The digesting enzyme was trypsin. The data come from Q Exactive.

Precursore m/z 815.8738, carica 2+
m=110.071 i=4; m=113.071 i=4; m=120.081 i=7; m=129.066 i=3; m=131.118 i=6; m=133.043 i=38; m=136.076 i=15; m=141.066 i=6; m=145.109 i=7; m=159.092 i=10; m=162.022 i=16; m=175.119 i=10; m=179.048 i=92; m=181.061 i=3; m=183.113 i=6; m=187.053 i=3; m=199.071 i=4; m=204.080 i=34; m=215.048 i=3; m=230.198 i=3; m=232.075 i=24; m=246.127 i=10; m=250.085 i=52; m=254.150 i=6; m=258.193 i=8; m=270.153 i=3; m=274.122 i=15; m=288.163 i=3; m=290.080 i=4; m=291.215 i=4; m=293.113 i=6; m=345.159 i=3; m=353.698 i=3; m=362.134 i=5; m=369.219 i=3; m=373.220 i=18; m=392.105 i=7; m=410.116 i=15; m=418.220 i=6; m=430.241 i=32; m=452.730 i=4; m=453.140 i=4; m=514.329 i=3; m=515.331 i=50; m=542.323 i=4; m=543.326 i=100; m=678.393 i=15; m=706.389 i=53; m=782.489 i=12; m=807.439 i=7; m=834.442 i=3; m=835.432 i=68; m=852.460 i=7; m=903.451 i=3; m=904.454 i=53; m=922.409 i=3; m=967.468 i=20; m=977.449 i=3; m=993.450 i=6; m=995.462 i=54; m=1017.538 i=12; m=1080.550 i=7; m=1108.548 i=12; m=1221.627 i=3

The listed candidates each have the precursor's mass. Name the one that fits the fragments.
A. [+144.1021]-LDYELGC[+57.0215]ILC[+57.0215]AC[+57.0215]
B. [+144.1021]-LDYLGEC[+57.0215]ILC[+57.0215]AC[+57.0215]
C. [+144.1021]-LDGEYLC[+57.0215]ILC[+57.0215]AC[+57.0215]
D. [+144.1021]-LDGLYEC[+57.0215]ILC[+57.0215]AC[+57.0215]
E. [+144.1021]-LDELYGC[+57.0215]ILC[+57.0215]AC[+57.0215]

Choose D, [+144.1021]-LDGLYEC[+57.0215]ILC[+57.0215]AC[+57.0215].

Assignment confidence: 99%
Labelled peaks:
  543.326 b4
  179.048 y1
  835.432 b6
  995.462 b7
  706.389 b5
  250.085 y2
  515.331 a4
  133.043 Imm-C(cam)
  430.241 b3
  232.075 y2-H2O
  967.468 a7
  373.220 b2
  136.076 Imm-Y
  274.122 int(C[+57.0215]I)
  678.393 a5
  410.116 y3
  1108.548 b8
  246.127 int(C[+57.0215]I-CO)
  258.193 b1
  145.109 tag ion
  807.439 a6
  392.105 y3-H2O
  1080.550 a8
  293.113 int(YE)
  290.080 int(EC[+57.0215])
  453.140 int(YEC[+57.0215])
  345.159 int(LC[+57.0215]A)
  230.198 a1
  977.449 b7-H2O
  1221.627 b9